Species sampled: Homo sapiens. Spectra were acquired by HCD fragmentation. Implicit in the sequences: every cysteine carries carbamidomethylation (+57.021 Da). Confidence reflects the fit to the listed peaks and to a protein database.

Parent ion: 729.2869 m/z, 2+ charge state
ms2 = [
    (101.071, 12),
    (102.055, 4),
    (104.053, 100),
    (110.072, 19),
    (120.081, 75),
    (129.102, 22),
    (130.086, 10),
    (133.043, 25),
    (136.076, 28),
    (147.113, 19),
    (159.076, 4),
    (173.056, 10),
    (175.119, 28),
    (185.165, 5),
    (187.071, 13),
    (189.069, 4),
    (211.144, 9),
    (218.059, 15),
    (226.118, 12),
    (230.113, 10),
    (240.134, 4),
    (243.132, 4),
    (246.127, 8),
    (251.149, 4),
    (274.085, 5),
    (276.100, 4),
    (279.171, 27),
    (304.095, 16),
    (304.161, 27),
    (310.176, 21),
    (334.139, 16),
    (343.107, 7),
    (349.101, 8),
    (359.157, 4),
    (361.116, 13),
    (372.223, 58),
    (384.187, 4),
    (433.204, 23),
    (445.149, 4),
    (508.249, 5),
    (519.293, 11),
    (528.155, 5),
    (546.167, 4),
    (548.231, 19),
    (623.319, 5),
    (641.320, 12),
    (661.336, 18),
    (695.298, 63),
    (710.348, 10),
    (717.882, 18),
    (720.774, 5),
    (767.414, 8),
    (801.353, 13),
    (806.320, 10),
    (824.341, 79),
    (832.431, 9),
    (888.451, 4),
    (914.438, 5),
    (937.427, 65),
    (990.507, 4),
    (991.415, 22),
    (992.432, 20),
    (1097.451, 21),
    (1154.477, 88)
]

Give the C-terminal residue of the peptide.
Arginine, symbol R.

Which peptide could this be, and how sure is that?
DGMGCLEFDEER
Certainty: very strong
Also possible: none found

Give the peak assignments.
{"175.119": "y1", "304.161": "y2", "433.204": "y3", "548.231": "y4", "695.298": "y5", "824.341": "y6", "937.427": "y7", "1097.451": "y8", "1154.477": "y9", "173.056": "b2", "304.095": "b3", "361.116": "b4", "343.107": "b4-H2O", "276.100": "a3", "720.774": "prec-NH3^2", "189.069": "GM internal", "218.059": "GC internal", "243.132": "LE internal", "349.101": "MGC internal", "102.055": "immonium E", "104.053": "immonium M", "120.081": "immonium F", "133.043": "immonium C(cam)"}

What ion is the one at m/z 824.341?
The annotation at m/z 824.341 is y6, which stands for the last 6 residues (EFDEER), charge 1+.

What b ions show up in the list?
b2, b3 and b4.

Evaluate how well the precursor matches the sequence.
Using the theoretical m/z of 729.2872, one obtains an error of -0.4 ppm.

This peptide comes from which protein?
Core-binding factor subunit beta (CBFB, Q13951), residues 120 to 131.